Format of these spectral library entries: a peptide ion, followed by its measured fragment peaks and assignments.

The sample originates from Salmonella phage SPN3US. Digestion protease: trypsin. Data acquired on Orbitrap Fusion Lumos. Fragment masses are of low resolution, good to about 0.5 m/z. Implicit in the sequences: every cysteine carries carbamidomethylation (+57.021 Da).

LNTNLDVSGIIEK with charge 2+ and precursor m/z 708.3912
115.10 , 37
120.09 , 23
129.17 , 38 y1-H2O
130.16 , 18
136.10 , 15
147.11 , 40 y1
157.13 , 14
159.14 , 13
169.01 , 18
171.11 , 26
175.16 , 26
183.16 , 51
185.14 , 28
186.16 , 21
187.07 , 23
198.22 , 13
199.19 , 19
200.17 , 29 a2
201.14 , 35
211.15 , 52 b2-NH3
213.15 , 14
215.14 , 34
216.14 , 44
217.11 , 13
226.09 , 15
227.11 , 16
228.11 , 100 b2
229.12 , 26
230.17 , 15
240.10 , 16
243.11 , 31
244.10 , 21
256.11 , 56
257.12 , 18
258.07 , 35
272.17 , 15
276.13 , 24 y2
283.20 , 15
284.19 , 22
285.14 , 13
300.18 , 26
301.21 , 13
311.23 , 20 b3-H2O
312.20 , 27 b3-NH3
327.14 , 18
328.15 , 14
329.22 , 32 b3
330.13 , 14
341.16 , 14
343.23 , 20
355.19 , 19
359.14 , 25
371.19 , 14 y3-H2O
381.17 , 16
389.22 , 55 y3
397.20 , 15
398.24 , 15
409.17 , 14
413.28 , 14
425.20 , 14 b4-H2O
426.20 , 21 b4-NH3
442.19 , 14
444.22 , 18
472.15 , 21
487.24 , 14
511.17 , 17
522.18 , 18
556.26 , 13 b5
559.25 , 26 y5
575.31 , 14
585.36 , 23
586.35 , 14
595.24 , 14
609.39 , 16
631.34 , 36
644.24 , 17
646.28 , 78 y6
650.27 , 15
690.34 , 24
699.47 , 25 precursor-H2O++
700.83 , 18
704.45 , 13
745.39 , 47 y7
816.39 , 43
860.49 , 96 y8
912.25 , 13
929.49 , 16
931.44 , 18
942.40 , 15
962.37 , 13
972.44 , 15
973.42 , 49 y9
1013.42 , 13
1044.50 , 13
1060.47 , 17
1061.40 , 52
1087.45 , 48 y10
1160.62 , 17
1173.46 , 16
1188.56 , 35 y11
Reliability: 0.99

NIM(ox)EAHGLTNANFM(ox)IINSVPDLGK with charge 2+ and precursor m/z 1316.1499
119.98 , 3 immonium F
129.23 , 5
147.08 , 6 y1
175.11 , 3
200.06 , 6 a2
204.13 , 7 y2
213.02 , 7
228.30 , 2
229.07 , 3
233.23 , 4
246.06 , 3
262.14 , 3
273.12 , 2
284.17 , 3
298.14 , 4
299.08 , 2
301.10 , 2
311.60 , 5
317.18 , 23 y3
325.18 , 2
326.20 , 6
341.28 , 2
351.32 , 2
356.07 , 2
358.17 , 3 b3-NH3
368.21 , 2
369.22 , 2
375.17 , 4 b3
383.12 , 6
392.19 , 2
401.14 , 3
410.12 , 3
414.06 , 2
418.07 , 2
428.27 , 5
454.23 , 3
460.14 , 3
483.13 , 3
493.19 , 4
504.13 , 5 b4
511.24 , 12 y5-H2O
512.26 , 5
529.23 , 100 y5
530.16 , 5 y5 isotope
531.07 , 2
557.16 , 2 b5-H2O
571.02 , 3
576.92 , 2
584.78 , 4
595.40 , 2
597.22 , 3
609.94 , 2
612.32 , 3
620.19 , 4
627.18 , 3
628.39 , 7 y6
629.41 , 4
631.24 , 2
633.28 , 3
642.16 , 2
643.39 , 2
648.33 , 3
667.15 , 2
672.30 , 3
682.06 , 2
684.35 , 9 a6
685.39 , 3
712.31 , 8 b6
715.15 , 8 b13++ or y7
724.68 , 2
740.08 , 2
757.24 , 3
759.71 , 2
769.21 , 9 b7
781.29 , 3
788.34 , 3
790.25 , 3
804.14 , 3
818.30 , 4
829.37 , 8 y8
833.15 , 2
836.59 , 5
845.65 , 4
850.95 , 3
855.43 , 2
912.75 , 3
931.32 , 3
932.45 , 6
933.33 , 4
950.61 , 3
970.87 , 3
988.42 , 4
996.83 , 4
1012.79 , 2
1096.35 , 2
1097.48 , 3 b10
1140.48 , 2 a11
1202.30 , 3
1251.97 , 3
1284.10 , 3
Reliability: 0.99

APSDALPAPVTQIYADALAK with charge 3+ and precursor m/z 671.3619
119.14 , 8
120.08 , 13
129.18 , 11
136.17 , 19 immonium Y
141.08 , 8 a2
147.19 , 12 y1
169.17 , 28 b2
171.16 , 12
175.23 , 7
185.17 , 8
187.19 , 6
197.16 , 16
199.22 , 7
201.19 , 8
212.22 , 6
213.19 , 6
215.14 , 6
218.20 , 17 y2
230.10 , 29
235.15 , 6
244.14 , 7
249.25 , 6
258.19 , 7
280.19 , 30
298.19 , 17
300.13 , 19
326.49 , 10
331.20 , 10 y3
343.25 , 8
350.18 , 9
353.16 , 6 b4-H2O
362.30 , 7
365.20 , 9
371.17 , 21 b4
376.22 , 6 y7++
402.29 , 18 y4
410.86 , 42 b9++
414.33 , 6
421.15 , 10
424.23 , 7
426.20 , 11
442.14 , 18 b5
443.20 , 7 b5 isotope
448.31 , 9
456.27 , 10
460.47 , 10 b10++
463.31 , 6
466.21 , 9
484.22 , 18
485.20 , 6
487.62 , 8
488.24 , 7
501.96 , 14 b11-H2O++
506.29 , 9
510.57 , 10
511.27 , 9
517.26 , 16 y5
527.35 , 17
528.27 , 6
534.29 , 13
535.30 , 6
537.27 , 9 b6-H2O
538.49 , 7
539.24 , 11
555.29 , 51 b6
556.27 , 18 b6 isotope
566.16 , 6
574.30 , 6
581.41 , 7
588.33 , 33 y6
589.32 , 12 y6 isotope
594.32 , 7
605.30 , 7
606.96 , 6
636.56 , 15
645.42 , 12 y12++
646.14 , 6
652.30 , 9 b7
653.23 , 6
695.33 , 10 a8
705.34 , 7 b8-H2O
707.39 , 8
723.33 , 100 b8
724.35 , 49 b8 isotope
751.36 , 99 y7
752.35 , 46 y7 isotope
864.41 , 42 y8
865.42 , 24 y8 isotope
907.87 , 11
919.45 , 18 b10
920.42 , 12 b10 isotope
975.43 , 9
992.50 , 13 y9
993.46 , 11
1002.48 , 6 b11-H2O
1003.44 , 6
1093.50 , 15 y10
1094.50 , 13
1148.55 , 8 b12
1149.54 , 8 b12 isotope
Reliability: 0.99

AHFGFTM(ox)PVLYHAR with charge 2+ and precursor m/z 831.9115
101.16 , 6
110.04 , 25 immonium H
120.11 , 11 immonium F
129.14 , 18
136.04 , 15 immonium Y
153.10 , 9
166.10 , 11
169.04 , 11
170.10 , 14
173.11 , 6
175.14 , 18 y1
181.13 , 22 a2
185.17 , 12
186.13 , 7
187.14 , 12
191.99 , 18
198.10 , 21
201.16 , 9
209.07 , 100 b2
227.12 , 7
228.06 , 6
240.19 , 8
243.17 , 10
245.10 , 19
246.23 , 8
252.13 , 7
269.16 , 50
272.27 , 7
279.25 , 7
282.09 , 33
283.11 , 12
285.09 , 9
297.17 , 25
300.17 , 18
301.15 , 10
311.10 , 6
327.20 , 7
331.18 , 7
333.14 , 6
338.31 , 8 b3-H2O
342.12 , 6
356.21 , 32 b3
370.04 , 10
371.26 , 10
373.21 , 6
375.26 , 7
383.18 , 12 y3
399.26 , 8
413.14 , 13 b4
414.26 , 6
417.11 , 6
426.16 , 6
430.19 , 6
431.25 , 6
443.26 , 10
486.31 , 7
489.41 , 11
516.36 , 6
522.28 , 7
523.22 , 7
529.28 , 7 y4-NH3
532.16 , 9 a5
536.88 , 9
540.26 , 45
541.26 , 27
542.24 , 11
546.24 , 10 y4
590.22 , 9
600.23 , 7
629.26 , 6
643.29 , 7 b6-H2O
648.32 , 7
659.32 , 10 y5
660.83 , 11
685.29 , 8
764.11 , 6
776.39 , 8
782.35 , 6
784.33 , 7
786.32 , 7
796.34 , 6 y13++
800.07 , 9
814.40 , 17
822.67 , 10
855.41 , 31 y7
889.39 , 6
916.34 , 8
938.53 , 10
1039.46 , 17
1076.47 , 7
1077.57 , 12
1099.11 , 6
1100.34 , 14
1101.44 , 21
1186.63 , 8
1243.63 , 20
1244.56 , 7
1261.52 , 17
1264.45 , 10
1390.60 , 21
Reliability: 0.99